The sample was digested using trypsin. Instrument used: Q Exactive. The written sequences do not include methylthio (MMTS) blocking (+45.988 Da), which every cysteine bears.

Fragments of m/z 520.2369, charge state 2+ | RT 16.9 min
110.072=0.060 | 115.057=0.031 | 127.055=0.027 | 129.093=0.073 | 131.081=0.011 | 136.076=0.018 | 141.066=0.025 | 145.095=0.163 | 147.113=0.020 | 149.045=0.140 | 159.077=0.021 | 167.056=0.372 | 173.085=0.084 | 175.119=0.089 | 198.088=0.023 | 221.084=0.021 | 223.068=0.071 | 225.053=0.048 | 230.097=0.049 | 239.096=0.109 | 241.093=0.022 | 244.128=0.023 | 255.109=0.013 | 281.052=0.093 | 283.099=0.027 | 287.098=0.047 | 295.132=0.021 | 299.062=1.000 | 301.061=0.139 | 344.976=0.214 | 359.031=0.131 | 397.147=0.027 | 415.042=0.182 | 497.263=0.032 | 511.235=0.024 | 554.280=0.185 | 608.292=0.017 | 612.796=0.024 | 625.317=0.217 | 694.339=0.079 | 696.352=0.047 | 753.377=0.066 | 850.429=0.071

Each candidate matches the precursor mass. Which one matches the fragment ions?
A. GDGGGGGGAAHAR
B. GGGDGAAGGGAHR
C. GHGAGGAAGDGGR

B - GGGDGAAGGGAHR. Matches (b and y ions) = 4 for A, 7 for B and 1 for C.

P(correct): 0.99
Peaks accounted for: H immonium 110.072 | y1 175.119 | b4 287.098 | b6-H2O 397.147 | y5 497.263 | prec-H2O++ 511.235 | y6 554.280 | y7-NH3 608.292 | y7 625.317 | y8 696.352 | y9 753.377